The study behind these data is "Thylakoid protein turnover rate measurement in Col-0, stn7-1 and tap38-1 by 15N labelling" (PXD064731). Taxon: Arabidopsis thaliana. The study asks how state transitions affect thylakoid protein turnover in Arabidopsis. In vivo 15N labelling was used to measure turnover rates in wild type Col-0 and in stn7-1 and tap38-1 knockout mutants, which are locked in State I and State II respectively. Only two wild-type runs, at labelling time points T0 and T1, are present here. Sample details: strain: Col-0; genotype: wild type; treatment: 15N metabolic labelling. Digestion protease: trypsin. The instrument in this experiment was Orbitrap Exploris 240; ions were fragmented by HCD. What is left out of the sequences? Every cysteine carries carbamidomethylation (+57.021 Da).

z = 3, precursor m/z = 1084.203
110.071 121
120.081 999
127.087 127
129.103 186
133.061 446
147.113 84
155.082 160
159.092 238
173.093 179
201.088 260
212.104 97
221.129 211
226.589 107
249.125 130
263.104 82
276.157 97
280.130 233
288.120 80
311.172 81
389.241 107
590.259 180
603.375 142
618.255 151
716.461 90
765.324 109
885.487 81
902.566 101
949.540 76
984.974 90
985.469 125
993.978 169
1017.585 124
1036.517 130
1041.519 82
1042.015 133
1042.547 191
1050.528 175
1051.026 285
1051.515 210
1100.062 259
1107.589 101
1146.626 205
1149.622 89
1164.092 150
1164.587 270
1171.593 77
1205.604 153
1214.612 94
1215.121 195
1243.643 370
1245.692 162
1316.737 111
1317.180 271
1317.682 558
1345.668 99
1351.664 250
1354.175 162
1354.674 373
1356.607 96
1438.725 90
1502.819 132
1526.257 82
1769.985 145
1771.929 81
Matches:
1. AESSGWFGSEEGEKPGIWAVEDSVITLLEK: 0.99
Modifications: none | Explained intensity: 52% | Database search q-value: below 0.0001 | Precursor neutral mass: 3249.587 Da | Residues whose order the peaks leave open: A1-E2, G5-W6, S9-E13, P15-I17, S23-V24, T26-L27
Peak annotations:
y1 147.113
y2 276.157
y3 389.241
y5 603.375
y6 716.461
y8 902.566
y9 1017.585
y10 1146.626
y11 1245.692
y12 1316.737
y13 1502.819
y16 1769.985
y16²⁺ 885.487
y17²⁺ 949.540
y22²⁺ 1215.121
y23²⁺ 1243.643
y24²⁺ 1317.180
y26²⁺ 1438.725
b2 201.088
b3 288.120
b6 618.255
b7 765.324
y1-H2O 129.103
a2 173.093
a6 590.259
int(PG-CO) 127.087
int(PG) 155.082
immonium F 120.081
immonium W 159.092
y24²⁺ 13C 1317.682